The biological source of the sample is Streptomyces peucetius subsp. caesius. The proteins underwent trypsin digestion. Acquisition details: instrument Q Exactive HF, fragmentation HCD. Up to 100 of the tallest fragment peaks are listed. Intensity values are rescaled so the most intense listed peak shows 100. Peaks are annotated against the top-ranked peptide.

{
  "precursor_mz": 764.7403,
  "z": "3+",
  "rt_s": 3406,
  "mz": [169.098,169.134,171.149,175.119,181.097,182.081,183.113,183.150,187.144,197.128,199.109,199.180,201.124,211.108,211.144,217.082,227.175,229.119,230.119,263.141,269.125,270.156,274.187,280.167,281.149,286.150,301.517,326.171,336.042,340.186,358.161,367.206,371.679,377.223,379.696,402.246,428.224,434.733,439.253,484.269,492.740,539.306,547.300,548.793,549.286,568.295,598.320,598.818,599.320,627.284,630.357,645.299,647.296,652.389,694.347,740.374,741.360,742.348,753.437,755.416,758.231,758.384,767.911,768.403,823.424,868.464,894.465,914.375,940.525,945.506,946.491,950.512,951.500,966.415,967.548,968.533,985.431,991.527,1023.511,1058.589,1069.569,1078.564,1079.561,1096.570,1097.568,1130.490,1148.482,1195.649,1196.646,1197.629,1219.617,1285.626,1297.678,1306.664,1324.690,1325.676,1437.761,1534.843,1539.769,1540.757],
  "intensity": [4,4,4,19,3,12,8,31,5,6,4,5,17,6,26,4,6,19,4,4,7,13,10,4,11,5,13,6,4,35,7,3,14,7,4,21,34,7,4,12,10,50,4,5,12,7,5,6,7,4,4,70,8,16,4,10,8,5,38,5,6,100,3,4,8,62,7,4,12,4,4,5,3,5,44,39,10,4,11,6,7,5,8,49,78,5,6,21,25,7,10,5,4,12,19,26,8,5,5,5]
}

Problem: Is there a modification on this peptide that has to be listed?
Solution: No.

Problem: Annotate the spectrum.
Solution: 175.119 (y1) | 274.187 (y2) | 402.246 (y3) | 539.306 (y4) | 270.156 (y4++) | 652.389 (y5) | 753.437 (y6) | 377.223 (y6++) | 868.464 (y7) | 434.733 (y7++) | 484.269 (y8++) | 1096.570 (y9) | 548.793 (y9++) | 1195.649 (y10) | 598.320 (y10++) | 1324.690 (y11) | 1437.761 (y12) | 1534.843 (y13) | 767.911 (y13++) | 286.150 (b2) | 645.299 (b5) | 758.384 (b6) | 379.696 (b6++) | 428.224 (b7++) | 968.533 (b8) | 1097.568 (b9) | 549.286 (b9++) | 1196.646 (b10) | 598.818 (b10++) | 1325.676 (b11) | 1539.769 (b13) | 1078.564 (y9-H2O) | 1306.664 (y11-H2O) | 269.125 (b2-NH3) | 627.284 (b5-H2O) | 740.374 (b6-H2O) | 741.360 (b6-NH3) | 950.512 (b8-H2O) | 951.500 (b8-NH3) | 1079.561 (b9-H2O) | 940.525 (a8) | 1069.569 (a9) | 1297.678 (a11) | 183.150 (int. IP-CO) | 201.124 (int. DI-CO) | 211.144 (int. IP) | 217.082 (int. DT) | 229.119 (int. DI) | 326.171 (int. PDI) | 340.186 (int. PIE) | 358.161 (int. EVE) | 439.253 (int. DIPI) | 568.295 (int. PIEVE) | 599.320 (b10++ isotope)

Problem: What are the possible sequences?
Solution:
  ERFPDIPIEVEVDTLHQVR: 99%

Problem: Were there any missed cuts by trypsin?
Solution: 1, on the C-terminal side of R2.

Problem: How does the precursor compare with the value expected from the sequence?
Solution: Calculated m/z 764.7376 implies an error of +3.5 ppm.

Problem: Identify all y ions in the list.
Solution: y1, y2, y3, y4, y5, y6, y7, y8, y9, y10, y11, y12 and y13.